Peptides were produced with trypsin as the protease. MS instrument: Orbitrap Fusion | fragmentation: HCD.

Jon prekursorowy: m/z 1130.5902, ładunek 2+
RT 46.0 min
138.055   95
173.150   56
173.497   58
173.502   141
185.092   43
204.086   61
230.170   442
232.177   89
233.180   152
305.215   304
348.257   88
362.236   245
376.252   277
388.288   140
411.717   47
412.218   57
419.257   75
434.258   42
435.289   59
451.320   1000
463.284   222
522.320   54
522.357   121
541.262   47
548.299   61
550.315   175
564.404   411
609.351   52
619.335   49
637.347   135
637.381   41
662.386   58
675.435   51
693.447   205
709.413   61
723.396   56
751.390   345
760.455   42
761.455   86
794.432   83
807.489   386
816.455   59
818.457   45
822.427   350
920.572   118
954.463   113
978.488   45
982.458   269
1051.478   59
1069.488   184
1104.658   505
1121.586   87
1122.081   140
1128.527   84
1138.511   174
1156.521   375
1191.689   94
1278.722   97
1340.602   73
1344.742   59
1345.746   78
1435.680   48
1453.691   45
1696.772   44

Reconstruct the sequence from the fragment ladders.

Taking the precursor at m/z 1130.5902 with its charge of 2+, we get a neutral mass of 2259.166 Da.

y series, read from the C-terminus, starting from water plus a proton (19.018):
y1 451.320: +432.302 = K(+304.21)
y2 564.404: +113.084 = L/I
y3 693.447: +129.043 = E
y4 807.489: +114.042 = N
y5 920.572: +113.083 = L/I
y7 1104.658: +184.086 = a gap (could be P + S, in either order)
y8 1191.689: +87.031 = S
y9 1278.722: +87.033 = S
From the last y ion to the intact peptide (MH+): 981.45 = a stretch that the mass alone does not identify

The b-ion series, read from the N-terminus, with a start of 1.007 (one proton):
b1 362.236: +361.229 = G with the terminal +304.21
b2 463.284: +101.048 = T
b3 550.315: +87.031 = S
b4 637.347: +87.032 = S
b5 751.390: +114.043 = N
b6 822.427: +71.037 = A
b7 982.458: +160.031 = C(+57.02)
b8 1069.488: +87.030 = S
b9 1156.521: +87.033 = S
b11 1340.602: +184.081 = a gap (could be P + S, in either order)
b12 1453.691: +113.089 = L/I
b14 1696.772: +243.081 = a gap (could be D + Q, or E + N, or G + W, in either order)
From the final b ion to the full peptide (MH+, water subtracted): 545.39 = a gap (could be K(+304.21) + L/I, in either order)

So far the sequence reads [TMTpro]-GTSSNAC[Carbamidomethyl]SS[184.081 Da]LNELK[TMTpro], with masses in place of the unread parts. Each L may be isoleucine.

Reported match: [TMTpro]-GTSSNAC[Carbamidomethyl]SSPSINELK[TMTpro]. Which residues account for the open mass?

The gap of 184.081 is PS, calculated 184.085.
Total: 2259.166 Da calculated, 2259.166 Da from the precursor.

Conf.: confident
Peak identities: int. SP at 185.09, cleaved tag at 305.22, b1+ at 362.24, int. PSIN at 412.22, a2+ at 435.29, y1+ at 451.32, b2+ at 463.28, a3+ at 522.32, int. PSINE at 541.26, b3+ at 550.32, y2+ at 564.40, a4+ at 609.35, b4-H2O+ at 619.34, b4+ at 637.35, y3-H2O+ at 675.44, y3+ at 693.45, a5+ at 723.40, b5+ at 751.39, a6+ at 794.43, y4+ at 807.49, b6+ at 822.43, y5+ at 920.57, a7+ at 954.46, b7+ at 982.46, b8-H2O+ at 1051.48, b8+ at 1069.49, y7+ at 1104.66, prec-H2O++ at 1121.59, prec-NH3++ at 1122.08, a9+ at 1128.53, b9-H2O+ at 1138.51, b9+ at 1156.52, y8+ at 1191.69, y9+ at 1278.72, b11+ at 1340.60, b12-H2O+ at 1435.68, b12+ at 1453.69, b14+ at 1696.77